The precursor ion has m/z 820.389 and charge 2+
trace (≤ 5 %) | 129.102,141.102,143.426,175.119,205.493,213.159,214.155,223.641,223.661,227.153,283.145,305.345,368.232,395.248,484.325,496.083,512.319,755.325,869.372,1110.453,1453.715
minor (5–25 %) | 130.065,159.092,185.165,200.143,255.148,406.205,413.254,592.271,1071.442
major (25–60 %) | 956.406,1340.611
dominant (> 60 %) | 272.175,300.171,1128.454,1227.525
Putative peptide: WIIVGDSNYGEGSSR [high, 99%]
Source protein: Aconitate hydratase (aco, A0A060HP07)
Annotated peaks: 159.09 [immonium W]; 175.12 [y1]; 185.17 [internal IV-CO]; 213.16 [internal IV]; 272.18 [a2]; 300.17 [b2]; 395.25 [b3-H2O]; 406.21 [y4]; 413.25 [b3]; 484.33 [a4]; 512.32 [b4]; 592.27 [y6]; 755.33 [y7]; 869.37 [y8]; 956.41 [y9]; 1071.44 [y10]; 1110.45 [y11-H2O]; 1128.45 [y11]; 1227.53 [y12]; 1340.61 [y13]

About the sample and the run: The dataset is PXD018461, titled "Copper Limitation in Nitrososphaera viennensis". Derived from Nitrososphaera viennensis EN76. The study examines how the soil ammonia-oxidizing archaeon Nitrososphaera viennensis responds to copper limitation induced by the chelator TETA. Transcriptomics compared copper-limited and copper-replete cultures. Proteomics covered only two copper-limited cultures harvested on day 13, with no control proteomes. Proteolytic enzyme: trypsin. Instrument for these spectra: Q Exactive Plus. Charge deconvolution was applied to those fragments whose charge was readable.